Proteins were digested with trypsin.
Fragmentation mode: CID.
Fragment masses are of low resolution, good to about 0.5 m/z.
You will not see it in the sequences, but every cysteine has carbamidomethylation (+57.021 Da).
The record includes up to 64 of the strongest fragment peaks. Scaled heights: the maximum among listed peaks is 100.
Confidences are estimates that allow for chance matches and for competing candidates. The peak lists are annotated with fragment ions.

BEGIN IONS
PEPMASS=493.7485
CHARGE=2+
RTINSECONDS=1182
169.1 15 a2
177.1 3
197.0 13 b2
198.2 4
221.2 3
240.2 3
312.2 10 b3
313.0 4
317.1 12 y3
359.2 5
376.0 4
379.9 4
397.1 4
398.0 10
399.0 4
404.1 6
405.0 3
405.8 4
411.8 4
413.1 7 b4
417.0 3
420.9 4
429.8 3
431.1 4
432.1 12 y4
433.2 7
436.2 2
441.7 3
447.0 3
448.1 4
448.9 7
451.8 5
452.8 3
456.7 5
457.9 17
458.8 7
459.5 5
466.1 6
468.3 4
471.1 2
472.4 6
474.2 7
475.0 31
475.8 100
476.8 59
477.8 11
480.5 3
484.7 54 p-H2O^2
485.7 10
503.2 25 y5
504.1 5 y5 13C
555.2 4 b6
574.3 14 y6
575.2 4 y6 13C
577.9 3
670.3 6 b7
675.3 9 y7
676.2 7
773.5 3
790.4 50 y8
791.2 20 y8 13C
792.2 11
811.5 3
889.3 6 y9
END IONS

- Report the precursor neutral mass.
  985.482 Da = 2 × (m/z − 1.00728).

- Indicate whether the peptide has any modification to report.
  No, there is none to report.

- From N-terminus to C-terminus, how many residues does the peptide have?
  Number of residues: 10.

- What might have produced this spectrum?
  1. PVDTAADAAR (99%)

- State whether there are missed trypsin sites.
  No site was missed.

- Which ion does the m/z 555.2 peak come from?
  m/z: 555.2 | Ion: b6 | Description: the first 6 residues (PVDTAA), charge 1+